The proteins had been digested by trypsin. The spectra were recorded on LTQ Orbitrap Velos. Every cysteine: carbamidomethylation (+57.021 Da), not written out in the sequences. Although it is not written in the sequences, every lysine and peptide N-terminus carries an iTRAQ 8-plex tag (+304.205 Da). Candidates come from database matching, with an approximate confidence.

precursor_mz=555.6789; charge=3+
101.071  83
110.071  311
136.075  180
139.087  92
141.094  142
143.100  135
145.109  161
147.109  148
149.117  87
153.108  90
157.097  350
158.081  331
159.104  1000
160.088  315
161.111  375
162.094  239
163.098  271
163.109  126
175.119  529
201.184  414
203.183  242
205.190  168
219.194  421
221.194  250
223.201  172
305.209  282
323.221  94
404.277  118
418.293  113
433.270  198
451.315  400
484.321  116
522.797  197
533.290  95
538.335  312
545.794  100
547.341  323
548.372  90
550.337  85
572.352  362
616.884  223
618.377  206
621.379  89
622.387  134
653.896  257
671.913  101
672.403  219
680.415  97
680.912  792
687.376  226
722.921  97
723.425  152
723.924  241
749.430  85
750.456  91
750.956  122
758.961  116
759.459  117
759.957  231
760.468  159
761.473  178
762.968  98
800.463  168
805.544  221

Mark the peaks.
101.071: immonium Q, 175.119: y1, 305.209: intact tag, 433.270: b1, 538.335: b4-H2O^2, 547.341: b4^2, 572.352: y6, 616.884: y9^2, 618.377: b6^2, 653.896: b7^2, 687.376: y7, 800.463: y8

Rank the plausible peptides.
  QKIDAAAIAR	99%